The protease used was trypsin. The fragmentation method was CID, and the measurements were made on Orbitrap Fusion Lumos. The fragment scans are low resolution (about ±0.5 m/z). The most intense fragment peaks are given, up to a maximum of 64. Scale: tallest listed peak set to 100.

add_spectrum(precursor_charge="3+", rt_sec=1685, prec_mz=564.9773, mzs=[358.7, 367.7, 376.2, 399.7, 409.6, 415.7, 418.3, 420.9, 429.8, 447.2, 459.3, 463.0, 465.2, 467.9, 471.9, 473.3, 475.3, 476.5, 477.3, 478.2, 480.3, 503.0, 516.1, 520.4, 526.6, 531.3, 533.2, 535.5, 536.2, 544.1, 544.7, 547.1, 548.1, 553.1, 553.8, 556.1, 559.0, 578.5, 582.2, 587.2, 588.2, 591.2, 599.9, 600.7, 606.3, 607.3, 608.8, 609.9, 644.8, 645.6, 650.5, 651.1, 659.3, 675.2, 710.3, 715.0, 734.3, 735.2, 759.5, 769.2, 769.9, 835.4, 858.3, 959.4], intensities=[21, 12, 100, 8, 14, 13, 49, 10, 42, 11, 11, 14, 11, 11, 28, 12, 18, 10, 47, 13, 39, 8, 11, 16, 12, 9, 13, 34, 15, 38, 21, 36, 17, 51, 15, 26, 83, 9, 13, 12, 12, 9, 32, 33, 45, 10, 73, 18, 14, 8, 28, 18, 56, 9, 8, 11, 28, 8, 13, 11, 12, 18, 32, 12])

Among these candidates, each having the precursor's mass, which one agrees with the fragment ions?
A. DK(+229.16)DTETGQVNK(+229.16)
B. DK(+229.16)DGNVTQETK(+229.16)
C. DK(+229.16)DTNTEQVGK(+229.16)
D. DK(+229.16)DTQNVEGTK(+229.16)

Best fit: B
Matched b and y fragment ions: 7 for A, 20 for B, 6 for C and 10 for D.

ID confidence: 0.99
Annotated peaks:
ion	m/z
y1	376.2
y5^2	418.3
b6^2	429.8
y6^2	467.9
b2	473.3
y2	477.3
y2 iso1	478.2
b7^2	480.3
b8^2	544.1
y8^2	553.1
precursor-H2O^3	559.0
b9-H2O^2	599.9
y3	606.3
y3 iso1	607.3
b9^2	608.8
b10^2	659.3
y4	734.3
y4 iso1	735.2
y5	835.4
b6	858.3
b7	959.4